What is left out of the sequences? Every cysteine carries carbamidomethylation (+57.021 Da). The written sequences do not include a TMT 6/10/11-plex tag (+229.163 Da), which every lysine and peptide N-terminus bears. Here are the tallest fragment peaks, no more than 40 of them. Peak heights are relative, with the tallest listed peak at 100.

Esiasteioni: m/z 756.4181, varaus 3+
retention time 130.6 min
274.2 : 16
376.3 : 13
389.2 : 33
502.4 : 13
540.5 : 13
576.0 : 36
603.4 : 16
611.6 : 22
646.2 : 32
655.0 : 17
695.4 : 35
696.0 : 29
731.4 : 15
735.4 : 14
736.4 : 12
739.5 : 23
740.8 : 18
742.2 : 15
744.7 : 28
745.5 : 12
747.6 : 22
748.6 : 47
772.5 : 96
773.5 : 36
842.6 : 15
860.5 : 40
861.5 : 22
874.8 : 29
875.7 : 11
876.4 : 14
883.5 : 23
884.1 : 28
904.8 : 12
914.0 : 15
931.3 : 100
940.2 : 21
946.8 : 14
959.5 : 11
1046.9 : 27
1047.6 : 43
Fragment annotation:
274.2  y2 +VR
389.2  y3 +D
502.4  y4 +L
603.4  y5 +T
731.4  y6 +Q
860.5  y7 +E
959.5  y8 +V
748.6  y14²⁺
772.5  b5
540.5  b8²⁺ +PPL
576.0  b9²⁺ +A
611.6  b10²⁺ +A
655.0  b11²⁺ +S
883.5  b15²⁺
940.2  b16²⁺ +L
842.6  y7-H2O
739.5  y14-H2O²⁺
646.2  b11-H2O²⁺
695.4  b12-H2O²⁺
931.3  b16-H2O²⁺
773.5  b5 13C
861.5  y7 13C
ID: TVDNIPPLAASVEQTLDVR
Certainty: near certain, 99%
Chemical formula: C96[13C]4H168N25[15N]O33
Monoisotopic mass: 2266.2372 Da
Share of listed intensity explained: 66%
Bonds covered: 11 of 18
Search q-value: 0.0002
From protein: E3 ubiquitin-protein ligase Topors (TOPORS, Q9NS56)
Location: 981-999
Species: Homo sapiens

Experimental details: Organism: Homo sapiens. Experimental condition: fraction: 2. The digestion used trypsin. The measurements used Orbitrap Fusion Lumos as the mass spectrometer and CID for fragmentation. Low-resolution MS/MS; allow 0.5 m/z on fragment masses.